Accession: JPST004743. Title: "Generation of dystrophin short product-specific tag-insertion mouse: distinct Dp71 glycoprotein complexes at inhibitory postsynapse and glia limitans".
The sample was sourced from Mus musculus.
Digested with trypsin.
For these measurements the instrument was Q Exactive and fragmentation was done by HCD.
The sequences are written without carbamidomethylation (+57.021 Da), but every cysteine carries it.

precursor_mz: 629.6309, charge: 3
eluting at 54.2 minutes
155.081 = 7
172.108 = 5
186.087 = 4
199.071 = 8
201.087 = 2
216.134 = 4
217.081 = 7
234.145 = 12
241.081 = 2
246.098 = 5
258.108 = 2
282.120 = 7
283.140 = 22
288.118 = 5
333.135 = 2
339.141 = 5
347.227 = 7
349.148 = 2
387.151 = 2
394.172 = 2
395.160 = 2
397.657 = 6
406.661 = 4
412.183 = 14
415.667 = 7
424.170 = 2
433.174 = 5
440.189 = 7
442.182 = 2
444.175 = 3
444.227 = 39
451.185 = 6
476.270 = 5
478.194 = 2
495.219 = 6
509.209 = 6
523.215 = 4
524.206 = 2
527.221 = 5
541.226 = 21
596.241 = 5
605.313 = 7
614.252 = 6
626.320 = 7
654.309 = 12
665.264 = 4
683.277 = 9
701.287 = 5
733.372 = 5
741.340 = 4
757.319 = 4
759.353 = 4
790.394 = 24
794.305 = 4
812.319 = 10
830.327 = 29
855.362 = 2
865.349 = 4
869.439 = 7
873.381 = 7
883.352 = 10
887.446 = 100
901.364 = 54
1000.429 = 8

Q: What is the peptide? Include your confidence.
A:
#1 GSHGTSSSEAVPGQEELSK | 99%

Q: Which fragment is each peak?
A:
* 234.15 = y2 +SK
* 347.23 = y3 +L
* 476.27 = y4 +E
* 605.31 = y5 +E
* 733.37 = y6 +Q
* 790.39 = y7 +G
* 887.45 = y8 +P
* 444.23 = y8^2
* 282.12 = b3 +GSH
* 339.14 = b4 +G
* 440.19 = b5 +T
* 527.22 = b6 +S
* 614.25 = b7 +S
* 701.29 = b8 +S
* 830.33 = b9 +E
* 415.67 = b9^2
* 901.36 = b10 +A
* 451.19 = b10^2
* 1000.43 = b11 +V
* 216.13 = y2-18
* 869.44 = y8-18
* 509.21 = b6-18
* 596.24 = b7-18
* 683.28 = b8-18
* 812.32 = b9-18
* 406.66 = b9-18^2
* 883.35 = b10-18
* 442.18 = b10-18^2
* 155.08 = internal PG
* 186.09 = internal GQ
* 199.07 = internal SE-18
* 201.09 = internal EA
* 217.08 = internal SE
* 258.11 = internal QE
* 283.14 = internal PGQ
* 288.12 = internal SEA
* 387.15 = internal QEE
* 412.18 = internal PGQE
* 444.18 = internal GQEE
* 541.23 = internal PGQEE
* 654.31 = internal PGQEEL

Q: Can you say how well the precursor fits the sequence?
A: The calculated m/z is 629.6291, so the error is +2.9 ppm.

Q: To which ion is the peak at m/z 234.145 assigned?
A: m/z 234.145 is identified as y2, representing the last 2 residues (SK), charge 1+.